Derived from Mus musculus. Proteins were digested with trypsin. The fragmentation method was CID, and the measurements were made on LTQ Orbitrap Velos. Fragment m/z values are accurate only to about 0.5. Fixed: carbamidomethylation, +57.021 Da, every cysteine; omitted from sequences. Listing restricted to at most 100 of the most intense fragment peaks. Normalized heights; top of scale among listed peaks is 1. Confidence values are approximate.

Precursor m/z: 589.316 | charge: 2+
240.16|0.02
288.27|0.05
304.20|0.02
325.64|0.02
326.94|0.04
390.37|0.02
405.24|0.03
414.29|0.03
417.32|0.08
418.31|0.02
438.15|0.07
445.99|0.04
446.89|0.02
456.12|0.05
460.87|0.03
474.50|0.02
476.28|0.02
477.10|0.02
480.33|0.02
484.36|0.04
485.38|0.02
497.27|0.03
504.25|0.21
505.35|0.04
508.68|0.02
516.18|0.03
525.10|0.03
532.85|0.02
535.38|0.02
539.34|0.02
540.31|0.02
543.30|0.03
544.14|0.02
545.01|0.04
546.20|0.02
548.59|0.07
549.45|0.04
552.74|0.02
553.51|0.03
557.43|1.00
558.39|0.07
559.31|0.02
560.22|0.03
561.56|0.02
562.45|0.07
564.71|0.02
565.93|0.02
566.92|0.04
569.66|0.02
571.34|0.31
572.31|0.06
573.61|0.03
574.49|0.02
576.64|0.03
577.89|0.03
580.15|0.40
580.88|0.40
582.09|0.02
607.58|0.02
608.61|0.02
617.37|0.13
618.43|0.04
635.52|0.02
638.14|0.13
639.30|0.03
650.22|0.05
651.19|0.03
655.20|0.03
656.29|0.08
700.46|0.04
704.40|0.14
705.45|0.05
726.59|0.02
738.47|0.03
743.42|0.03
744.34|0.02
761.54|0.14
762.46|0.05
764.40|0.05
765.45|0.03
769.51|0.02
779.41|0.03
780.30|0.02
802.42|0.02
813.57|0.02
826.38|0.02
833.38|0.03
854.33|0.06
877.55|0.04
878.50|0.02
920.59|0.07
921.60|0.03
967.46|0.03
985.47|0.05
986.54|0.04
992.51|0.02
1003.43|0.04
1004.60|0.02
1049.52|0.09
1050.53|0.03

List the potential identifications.
KGDIM[+15.9949]TVLER (very strong)

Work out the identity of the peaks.
y_2 +ER at 304.20, y_3 +L at 417.32, y_5 +TV at 617.37, y_6 +M[+15.9949] at 764.40, y_7 +I at 877.55, y_8 +D at 992.51, y_9 +G at 1049.52, b_4 at 414.29, b_7 +M[+15.9949]TV at 761.54, b_9 +LE at 1003.43, b_5-H2O at 543.30, b_7-H2O at 743.42, b_9-H2O at 985.47, precursor-H2O++ at 580.15, y_3 13C at 418.31, y_5 13C at 618.43, b_7 13C at 762.46, y_6 13C at 765.45, y_7 13C at 878.50, b_9 13C at 1004.60, y_9 13C at 1050.53